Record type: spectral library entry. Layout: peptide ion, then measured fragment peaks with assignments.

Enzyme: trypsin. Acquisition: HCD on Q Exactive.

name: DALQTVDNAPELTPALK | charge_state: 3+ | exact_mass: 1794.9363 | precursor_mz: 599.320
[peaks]
101.071 [13] "imm Q"
107.049 [11]
120.081 [17]
129.102 [18] "y1-H2O+"
134.058 [6]
135.081 [18]
136.076 [16]
144.048 [7]
147.113 [14] "y1+"
157.133 [6]
159.076 [27] "a2+"
163.112 [15]
166.053 [6]
169.097 [14] "AP internal"
171.075 [7]
173.129 [17] "TV-CO internal"
178.053 [29]
179.049 [8]
187.071 [32] "b2+"
199.108 [21] "TP internal"
201.124 [7] "TV internal"
201.789 [6]
210.026 [70]
212.020 [10]
212.103 [12]
227.103 [34] "PE internal"
227.134 [6]
230.077 [19] "DN internal"
233.091 [6]
242.150 [17] "LQ internal"
260.197 [7] "y2+"
262.057 [13]
265.607 [7]
272.160 [7] "a3+"
282.181 [15] "PAL internal"
287.721 [8]
290.079 [12]
294.029 [9]
300.156 [20] "b3+"
301.115 [9] "DNA internal"
340.188 [8] "PEL internal"
369.178 [7]
428.226 [10]
428.287 [98] "y4+"
434.762 [62] "y8++"
441.235 [7] "PELT internal"
449.509 [6]
501.227 [14]
511.252 [13] "b5-H2O+"
512.247 [8]
529.335 [17] "y5+"
550.042 [9]
578.059 [6]
610.322 [13] "b6-H2O+"
612.260 [18]
642.422 [44] "y6+"
725.336 [8]
765.388 [7]
771.462 [35] "y7+"
868.514 [100] "y8+"
928.428 [9] "b9+"
951.492 [8]
1168.610 [8] "y11+"
1641.964 [7]
END
Probability: 0.99

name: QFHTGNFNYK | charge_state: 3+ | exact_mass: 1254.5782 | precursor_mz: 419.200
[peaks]
101.071 [7] "a1+"
102.055 [7]
110.072 [60] "imm H"
120.081 [100] "imm F"
127.050 [15]
129.103 [64] "y1-H2O+"
130.086 [34] "y1-NH3+"
136.076 [79] "imm Y"
147.113 [45] "y1+"
149.024 [8]
160.042 [5]
175.119 [6]
178.054 [11]
183.150 [5]
184.098 [11]
192.015 [20]
192.999 [34]
198.096 [6] "b3-H2O++"
204.134 [5]
210.026 [12]
217.097 [8]
226.020 [50]
231.113 [11]
233.094 [5]
234.622 [5]
239.115 [6] "HT internal"
239.613 [6]
245.091 [8]
250.117 [12]
258.123 [5] "b2-H2O+"
262.117 [11] "NF internal"
275.208 [5]
285.136 [10] "FH internal"
292.165 [5] "y2-H2O+"
310.176 [39] "y2+"
312.133 [14]
368.172 [14]
376.661 [5]
385.665 [12]
386.173 [5]
395.182 [10] "b3-H2O+"
396.166 [32] "b3-NH3+"
407.194 [24] "y3-NH3+"
408.190 [5]
413.194 [6] "b3+"
424.220 [21] "y3+"
469.219 [6]
479.201 [7]
481.729 [5] "y8-H2O++"
497.217 [18] "b4-NH3+"
536.228 [16]
554.237 [15] "b5-NH3+"
555.250 [5]
571.287 [14] "y4+"
581.275 [5]
623.257 [8]
650.269 [9]
651.269 [9]
668.281 [30] "b6-NH3+"
685.325 [5] "y5+"
742.351 [10] "y6+"
815.344 [8] "b7-NH3+"
843.398 [11] "y7+"
912.359 [5]
END
Probability: 0.99